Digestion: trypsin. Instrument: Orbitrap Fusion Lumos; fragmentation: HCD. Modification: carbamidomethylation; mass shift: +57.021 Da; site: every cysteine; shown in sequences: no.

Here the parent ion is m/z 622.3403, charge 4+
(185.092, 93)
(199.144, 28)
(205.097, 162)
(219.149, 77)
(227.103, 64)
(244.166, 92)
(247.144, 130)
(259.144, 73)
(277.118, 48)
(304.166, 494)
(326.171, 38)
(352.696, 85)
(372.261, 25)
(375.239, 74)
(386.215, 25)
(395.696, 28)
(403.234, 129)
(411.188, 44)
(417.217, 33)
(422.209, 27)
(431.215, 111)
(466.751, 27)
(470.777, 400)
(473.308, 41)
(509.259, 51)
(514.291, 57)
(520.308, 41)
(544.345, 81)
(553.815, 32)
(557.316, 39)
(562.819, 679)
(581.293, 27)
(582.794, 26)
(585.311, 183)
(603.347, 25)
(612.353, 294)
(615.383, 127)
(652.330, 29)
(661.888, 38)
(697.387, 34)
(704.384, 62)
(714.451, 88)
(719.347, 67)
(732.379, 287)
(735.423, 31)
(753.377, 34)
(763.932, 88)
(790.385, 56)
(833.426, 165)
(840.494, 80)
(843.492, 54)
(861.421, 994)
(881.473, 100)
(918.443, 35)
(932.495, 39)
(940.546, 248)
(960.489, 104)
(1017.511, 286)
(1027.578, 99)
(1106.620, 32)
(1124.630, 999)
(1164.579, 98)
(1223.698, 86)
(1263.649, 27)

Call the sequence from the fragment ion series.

Precursor (4+) at m/z 622.3403: neutral mass 2485.332 Da.

y series, C-terminal residue first, counted from water plus a proton (19.018):
y2 244.166: +225.148 = tentatively K + P, order unknown
y3 372.261: +128.095 = K
y4 473.308: +101.047 = T
y5 544.345: +71.037 = A
y6 615.383: +71.038 = A
y7 714.451: +99.068 = V
y8 843.492: +129.041 = E
y9 940.546: +97.054 = P
y10 1027.578: +87.032 = S
y11 1124.630: +97.052 = P
y12 1223.698: +99.068 = V
Last y ion to MH+: 1262.64 = a gap that this step does not resolve

Reading the b ions from the N-terminus, with a proton (1.007) as the start:
b? 386.215: +385.208 = a gap that this step does not resolve
b? 585.311: +199.096 = tentatively A + Q, order unknown
b? 732.379: +147.068 = F
b? 861.421: +129.042 = E
b? 960.489: +99.068 = V
b? 1017.511: +57.022 = G
b? 1164.579: +147.068 = F
b? 1263.649: +99.070 = V

What the steps support is [385.208 Da][199.096 Da]FEVGFVVPSPEVAATK[225.148 Da]; they leave the rest open.

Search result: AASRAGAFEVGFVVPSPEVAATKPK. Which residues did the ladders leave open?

- AASR: calculated 385.207, observed 385.208
- AGA: calculated 199.096, observed 199.096
- PK: calculated 225.148, observed 225.148
Calculated mass 2485.333 Da; observed 2485.332 Da.

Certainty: 99%
Assignments: PS internal (185.092); VV internal (199.144); GF internal (205.097); FV-CO internal (219.149); PE internal (227.103); y2 (244.166); FV internal (247.144); FE internal (277.118); VGF internal (304.166); PEV internal (326.171); y3 (372.261); b4 (386.215); VGFV internal (403.234); PSPE internal (411.188); b9-H2O++ (422.209); b9++ (431.215); y9++ (470.777); y4 (473.308); b11++ (509.259); y10++ (514.291); y5 (544.345); y11-H2O++ (553.815); a7 (557.316); y11++ (562.819); PSPEVA internal (581.293); b12++ (582.794); b7 (585.311); y12-H2O++ (603.347); y12++ (612.353); y6 (615.383); y13++ (661.888); a8 (704.384); y7 (714.451); b8 (732.379); y14++ (735.423); y15++ (763.932); a9 (833.426); y8 (843.492); b9 (861.421); a10 (932.495); y9 (940.546); b10 (960.489); b11 (1017.511); y10 (1027.578); y11-H2O (1106.620); y11 (1124.630); b12 (1164.579); y12 (1223.698); b13 (1263.649)